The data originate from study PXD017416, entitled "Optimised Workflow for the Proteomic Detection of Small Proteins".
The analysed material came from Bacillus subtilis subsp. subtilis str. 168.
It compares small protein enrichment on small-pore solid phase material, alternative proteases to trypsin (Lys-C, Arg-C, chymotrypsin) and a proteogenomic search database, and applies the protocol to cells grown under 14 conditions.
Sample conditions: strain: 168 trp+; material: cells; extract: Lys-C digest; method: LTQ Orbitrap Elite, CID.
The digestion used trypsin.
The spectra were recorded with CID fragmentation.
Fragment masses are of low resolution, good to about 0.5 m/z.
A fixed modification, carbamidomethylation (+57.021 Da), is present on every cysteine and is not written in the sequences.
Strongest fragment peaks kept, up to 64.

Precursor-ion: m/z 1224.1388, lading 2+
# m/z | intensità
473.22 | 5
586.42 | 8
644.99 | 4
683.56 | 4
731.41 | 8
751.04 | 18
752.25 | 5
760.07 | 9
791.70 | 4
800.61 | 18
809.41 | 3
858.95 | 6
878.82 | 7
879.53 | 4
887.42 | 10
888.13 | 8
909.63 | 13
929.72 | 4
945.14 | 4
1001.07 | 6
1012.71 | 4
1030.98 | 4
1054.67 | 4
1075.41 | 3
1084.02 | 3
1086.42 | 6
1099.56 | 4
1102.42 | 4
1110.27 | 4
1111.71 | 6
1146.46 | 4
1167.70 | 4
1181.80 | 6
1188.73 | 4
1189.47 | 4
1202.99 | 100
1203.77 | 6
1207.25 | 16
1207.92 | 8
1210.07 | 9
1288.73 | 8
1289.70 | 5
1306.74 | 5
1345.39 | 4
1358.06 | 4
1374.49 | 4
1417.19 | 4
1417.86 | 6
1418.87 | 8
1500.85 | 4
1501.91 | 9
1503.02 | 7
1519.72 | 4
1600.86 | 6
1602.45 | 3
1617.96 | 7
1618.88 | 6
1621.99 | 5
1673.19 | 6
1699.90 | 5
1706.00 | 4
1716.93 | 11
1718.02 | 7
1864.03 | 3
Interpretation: (+43.01)-GETAAIMNDRSVETVVGMLAVLK - more likely than not, 80%; alternatively something unlisted - less likely, 20%
Peak assignments:
731.41 y7+
929.72 y9+
1501.91 y14+
473.22 b5+
586.42 b6+
1102.42 b10+
1189.47 b11+
1288.73 b12+
1417.86 b13+
760.07 b14++
1617.96 b15+
1716.93 b16+
887.42 b17++
1012.71 y10-H2O+
1500.85 b14-H2O+
1600.86 b15-NH3+
1699.90 b16-NH3+
1289.70 b12+ iso1
1503.02 y14+ iso1
1618.88 b15+ iso1
1718.02 b16+ iso1